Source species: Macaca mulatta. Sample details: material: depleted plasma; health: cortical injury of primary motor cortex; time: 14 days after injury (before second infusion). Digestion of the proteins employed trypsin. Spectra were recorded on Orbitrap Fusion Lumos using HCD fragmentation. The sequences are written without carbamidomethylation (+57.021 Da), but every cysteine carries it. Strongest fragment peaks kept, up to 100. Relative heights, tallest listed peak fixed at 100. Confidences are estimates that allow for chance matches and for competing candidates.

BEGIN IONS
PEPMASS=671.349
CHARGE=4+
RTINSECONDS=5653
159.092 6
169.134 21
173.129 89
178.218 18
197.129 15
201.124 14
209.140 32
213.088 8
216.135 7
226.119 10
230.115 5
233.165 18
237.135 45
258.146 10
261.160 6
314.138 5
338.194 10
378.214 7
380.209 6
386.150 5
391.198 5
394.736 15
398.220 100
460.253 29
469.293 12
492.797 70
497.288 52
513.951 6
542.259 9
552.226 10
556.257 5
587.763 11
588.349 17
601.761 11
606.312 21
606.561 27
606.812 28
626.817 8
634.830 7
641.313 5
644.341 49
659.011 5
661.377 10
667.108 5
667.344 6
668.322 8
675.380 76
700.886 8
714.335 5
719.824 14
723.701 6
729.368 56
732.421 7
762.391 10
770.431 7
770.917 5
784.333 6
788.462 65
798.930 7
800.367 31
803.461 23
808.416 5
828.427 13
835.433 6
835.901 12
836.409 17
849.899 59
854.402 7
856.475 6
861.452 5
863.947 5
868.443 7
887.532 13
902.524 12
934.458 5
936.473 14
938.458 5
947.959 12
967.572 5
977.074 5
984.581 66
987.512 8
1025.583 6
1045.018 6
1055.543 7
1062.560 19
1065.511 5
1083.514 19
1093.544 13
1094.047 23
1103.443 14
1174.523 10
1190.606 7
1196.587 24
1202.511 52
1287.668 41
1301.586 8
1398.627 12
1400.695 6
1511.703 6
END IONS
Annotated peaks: {"460.253": "y4+", "588.349": "y5+ +K", "675.380": "y6+ +S", "338.194": "y6++", "788.462": "y7+ +I", "394.736": "y7++", "887.532": "y8+ +V", "984.581": "y9+ +P", "492.797": "y9++", "513.951": "y14+++", "798.930": "y15++ +G", "987.512": "y18++ +TFE", "1045.018": "y19++ +D", "1093.544": "y20++ +P", "729.368": "y20+++", "762.391": "y21+++ +V", "606.312": "y22++++ +H", "261.160": "b2+ +FL", "398.220": "b3+ +H", "497.288": "b4+ +V", "714.335": "b12++", "800.367": "b14++ +DG", "849.899": "b15++ +V", "947.959": "b17++ +PV", "258.146": "y2-NH3+", "967.572": "y9-NH3+", "380.209": "b3-H2O+", "233.165": "a2+", "469.293": "a4+", "169.134": "internal-VP-CO", "197.129": "internal-VP", "209.140": "internal-HV-CO", "213.088": "internal-PD", "216.135": "internal-SK", "237.135": "internal-HV", "606.561": "y22++++ iso1", "606.812": "y22++++ iso2", "1094.047": "y20++ iso1"}
Top candidate: FLHVPDTFEGHFDGVPVISKGQQK - 0.99
PTMs: none
Theoretical neutral mass: 2681.3602 Da
Share of listed intensity explained: 57%
Cleavages seen: 15 of 23
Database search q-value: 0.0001
Measured neutral mass: 2681.367 Da
Residues the ladder does not order: F1-L2, T7-E9, H11-F12, D13-G14, G21-K24
Likely interfering peptide: SITCIHGVWTQLPQCVATDQLKK, charge 4, m/z 671.60; its peaks: b2+ 201.124, y7+ 803.461, b8+ 868.443, y9+ 1062.560, y11+ 1287.668